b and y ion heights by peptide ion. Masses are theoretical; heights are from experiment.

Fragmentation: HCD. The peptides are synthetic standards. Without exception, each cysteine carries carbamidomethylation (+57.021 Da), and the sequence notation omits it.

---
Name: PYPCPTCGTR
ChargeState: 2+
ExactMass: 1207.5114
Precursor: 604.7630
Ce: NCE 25
peaks:
  261.123: 16  # b2
  426.179: 3  # y7(2+)
  474.705: 100  # y8(2+)
  518.207: 1  # b4
  556.237: 12  # y9(2+)
  691.319: 22  # y6
  851.350: 4  # y7
  948.403: 53  # y8
  1111.466: 1  # y9

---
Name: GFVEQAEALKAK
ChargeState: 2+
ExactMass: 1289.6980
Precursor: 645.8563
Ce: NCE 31
peaks:
  147.113: 34  # y1
  205.097: 100  # b2
  218.150: 37  # y2
  304.166: 62  # b3
  346.245: 40  # y3
  429.756: 9  # y8(2+)
  433.208: 17  # b4
  459.329: 17  # y4
  494.277: 20  # y9(2+)
  530.366: 28  # y5
  543.811: 60  # y10(2+)
  561.267: 5  # b5
  572.803: 3  # b11(2+)
  617.346: 9  # y11(2+)
  632.304: 8  # b6
  659.409: 38  # y6
  730.446: 82  # y7
  761.346: 2  # b7
  858.504: 61  # y8
  945.468: 4  # b9
  987.547: 91  # y9
  1086.615: 30  # y10
  1144.600: 6  # b11

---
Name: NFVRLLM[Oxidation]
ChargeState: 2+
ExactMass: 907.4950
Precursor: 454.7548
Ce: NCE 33
peaks:
  166.053: 74  # y1
  262.119: 13  # b2
  279.137: 14  # y2
  361.187: 3  # b3
  392.221: 3  # y3
  517.288: 14  # b4
  548.323: 50  # y4
  630.372: 11  # b5
  647.391: 100  # y5
  743.456: 9  # b6
  794.459: 15  # y6

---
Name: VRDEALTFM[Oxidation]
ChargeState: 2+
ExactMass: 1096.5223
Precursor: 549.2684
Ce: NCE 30
peaks:
  166.053: 100  # y1
  256.177: 2  # b2
  313.122: 56  # y2
  371.204: 2  # b3
  393.211: 3  # b7(2+)
  414.169: 10  # y3
  500.246: 5  # b4
  527.253: 1  # y4
  571.283: 12  # b5
  684.367: 34  # b6
  785.415: 36  # b7
  932.484: 29  # b8

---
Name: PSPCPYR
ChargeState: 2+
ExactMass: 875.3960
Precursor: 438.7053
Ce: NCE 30
peaks:
  175.119: 8  # y1
  185.092: 27  # b2
  298.136: 5  # y4(2+)
  338.182: 1  # y2
  346.663: 82  # y5(2+)
  390.179: 8  # y6(2+)
  435.235: 57  # y3
  595.266: 23  # y4
  692.318: 100  # y5
  779.350: 29  # y6

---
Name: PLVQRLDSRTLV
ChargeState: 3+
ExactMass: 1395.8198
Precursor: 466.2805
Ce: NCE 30
peaks:
  118.086: 4  # y1
  211.144: 11  # b2
  297.690: 2  # b5(2+)
  310.213: 1  # b3
  411.745: 1  # b7(2+)
  480.285: 2  # y8(2+)
  544.315: 20  # y9(2+)
  575.351: 13  # y5
  593.849: 100  # y10(2+)
  650.391: 97  # y11(2+)
  690.378: 2  # y6

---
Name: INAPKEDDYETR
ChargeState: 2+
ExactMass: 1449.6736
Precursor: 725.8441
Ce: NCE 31
peaks:
  175.119: 7  # y1
  228.134: 58  # b2
  276.167: 30  # y2
  299.171: 19  # b3
  405.209: 2  # y3
  528.236: 17  # y8(2+)
  568.273: 28  # y4
  576.762: 100  # y9(2+)
  612.281: 46  # y10(2+)
  653.362: 2  # b6
  669.302: 29  # y11(2+)
  683.299: 14  # y5
  768.389: 2  # b7
  798.326: 18  # y6
  883.416: 5  # b8
  927.369: 35  # y7
  1055.464: 16  # y8
  1152.517: 68  # y9
  1175.521: 3  # b10
  1223.554: 13  # y10
  1337.597: 3  # y11